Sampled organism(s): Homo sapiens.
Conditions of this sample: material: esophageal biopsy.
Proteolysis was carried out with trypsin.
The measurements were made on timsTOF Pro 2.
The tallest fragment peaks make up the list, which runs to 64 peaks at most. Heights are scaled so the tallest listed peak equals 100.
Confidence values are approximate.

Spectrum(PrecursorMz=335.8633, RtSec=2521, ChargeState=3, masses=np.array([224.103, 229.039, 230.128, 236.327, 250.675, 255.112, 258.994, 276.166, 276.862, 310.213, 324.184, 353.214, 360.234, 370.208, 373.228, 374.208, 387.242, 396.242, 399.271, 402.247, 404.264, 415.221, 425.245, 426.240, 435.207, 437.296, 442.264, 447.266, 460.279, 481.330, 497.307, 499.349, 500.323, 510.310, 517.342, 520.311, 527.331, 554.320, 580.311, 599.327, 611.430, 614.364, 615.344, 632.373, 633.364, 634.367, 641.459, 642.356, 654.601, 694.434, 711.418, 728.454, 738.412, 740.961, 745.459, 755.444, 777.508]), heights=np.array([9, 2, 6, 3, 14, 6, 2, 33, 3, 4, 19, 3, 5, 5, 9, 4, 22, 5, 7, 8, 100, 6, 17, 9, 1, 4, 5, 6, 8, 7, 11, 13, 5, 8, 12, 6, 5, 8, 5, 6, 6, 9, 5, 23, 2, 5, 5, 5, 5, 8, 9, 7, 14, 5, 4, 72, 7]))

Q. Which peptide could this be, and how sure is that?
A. M[Oxidation]LLDIKTR, very high, 99%

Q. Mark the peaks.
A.
  276.166 y2
  404.264 y3
  517.342 y4
  632.373 y5
  745.459 y6
  373.228 y6²⁺
  374.208 b3
  387.242 y3-NH3
  500.323 y4-NH3
  614.364 y5-H2O
  615.344 y5-NH3
  310.213 b3-CH4SO

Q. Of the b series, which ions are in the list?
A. b3.

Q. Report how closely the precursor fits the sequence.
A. The calculated m/z comes out at 335.8636, for an error of -0.8 ppm.

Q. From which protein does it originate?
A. Keratin, type I cytoskeletal 15 (KRT15, P19012), residues 391 to 398 (shared; other genes: 1).